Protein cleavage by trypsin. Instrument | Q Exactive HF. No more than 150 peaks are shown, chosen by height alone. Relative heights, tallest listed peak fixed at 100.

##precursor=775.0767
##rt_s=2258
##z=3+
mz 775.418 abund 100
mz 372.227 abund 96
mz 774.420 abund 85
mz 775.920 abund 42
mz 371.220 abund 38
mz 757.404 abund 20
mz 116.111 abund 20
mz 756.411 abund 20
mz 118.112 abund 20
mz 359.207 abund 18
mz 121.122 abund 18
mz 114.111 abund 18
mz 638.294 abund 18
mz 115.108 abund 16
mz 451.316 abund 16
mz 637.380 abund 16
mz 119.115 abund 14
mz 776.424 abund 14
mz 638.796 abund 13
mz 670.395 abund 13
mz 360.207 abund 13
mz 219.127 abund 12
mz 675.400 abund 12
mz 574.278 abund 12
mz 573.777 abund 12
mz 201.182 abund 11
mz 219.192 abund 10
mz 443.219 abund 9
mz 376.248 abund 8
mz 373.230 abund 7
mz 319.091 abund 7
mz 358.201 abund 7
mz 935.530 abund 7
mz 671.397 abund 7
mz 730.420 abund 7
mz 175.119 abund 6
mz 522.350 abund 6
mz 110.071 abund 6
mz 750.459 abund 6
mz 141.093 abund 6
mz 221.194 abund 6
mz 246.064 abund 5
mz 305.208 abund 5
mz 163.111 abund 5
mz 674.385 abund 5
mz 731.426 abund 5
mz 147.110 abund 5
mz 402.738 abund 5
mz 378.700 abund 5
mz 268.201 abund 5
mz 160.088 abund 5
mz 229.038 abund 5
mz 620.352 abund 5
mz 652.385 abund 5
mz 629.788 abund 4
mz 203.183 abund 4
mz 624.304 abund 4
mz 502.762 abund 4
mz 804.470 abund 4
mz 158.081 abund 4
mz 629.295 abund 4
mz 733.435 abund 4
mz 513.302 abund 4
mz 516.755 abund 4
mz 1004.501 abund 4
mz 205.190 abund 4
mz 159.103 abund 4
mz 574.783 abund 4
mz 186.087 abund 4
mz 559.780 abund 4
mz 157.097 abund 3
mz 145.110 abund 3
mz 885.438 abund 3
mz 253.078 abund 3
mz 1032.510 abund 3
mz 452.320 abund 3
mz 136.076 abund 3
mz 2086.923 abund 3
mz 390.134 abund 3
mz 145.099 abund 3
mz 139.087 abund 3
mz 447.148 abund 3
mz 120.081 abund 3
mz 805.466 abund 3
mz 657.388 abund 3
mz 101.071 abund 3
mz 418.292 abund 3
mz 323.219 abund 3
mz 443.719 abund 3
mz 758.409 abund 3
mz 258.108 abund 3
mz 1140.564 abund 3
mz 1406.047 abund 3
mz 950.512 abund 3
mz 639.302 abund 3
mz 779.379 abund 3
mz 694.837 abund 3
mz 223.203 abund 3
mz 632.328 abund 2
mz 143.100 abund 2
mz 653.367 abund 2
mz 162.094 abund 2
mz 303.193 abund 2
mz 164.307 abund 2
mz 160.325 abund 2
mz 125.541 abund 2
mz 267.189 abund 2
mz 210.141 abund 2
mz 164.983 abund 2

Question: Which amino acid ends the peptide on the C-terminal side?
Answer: K = lysine.

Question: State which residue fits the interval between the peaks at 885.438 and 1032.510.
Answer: Here the gap is 147.072, a match for phenylalanine (F) with its residue mass of 147.068.

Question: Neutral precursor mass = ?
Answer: That works out to 2322.208 Da: (m/z − 1.00728) × 3.

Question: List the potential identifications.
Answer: [iTRAQ8plex]-AHQDEFNELGQLGEK[iTRAQ8plex]
Reliability: 99%
Close rivals: n/a

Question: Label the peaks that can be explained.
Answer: reporter at 116.111; reporter at 118.112; reporter at 121.122; reporter at 114.111; b8 2+ at 638.294; reporter at 115.108; y1 at 451.316; y3 at 637.380; reporter at 119.115; b8 2+ isotope at 638.796; b7 2+ isotope at 574.278; b7 2+ at 573.777; b5 2+ at 443.219; b1 at 376.248; y6 at 935.530; imm H at 110.071; y4 at 750.459; b4 2+ at 378.700; y3-NH3 at 620.352; b8-NH3 2+ at 629.788; b8-H2O 2+ at 629.295; y4-NH3 at 733.435; b2 at 513.302; b6 2+ at 516.755; a6 at 1004.501; b7 2+ 2nd isotope at 574.783; b5 at 885.438; b6 at 1032.510; y1 isotope at 452.320; imm Q at 101.071; b5 2+ isotope at 443.719; b8 2+ 2nd isotope at 639.302; b9 2+ at 694.837

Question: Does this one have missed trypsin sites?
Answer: No site was missed.

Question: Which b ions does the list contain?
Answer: b1, b2, b4, b5, b6, b7, b8 and b9.

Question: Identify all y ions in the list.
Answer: y1, y3, y4 and y6.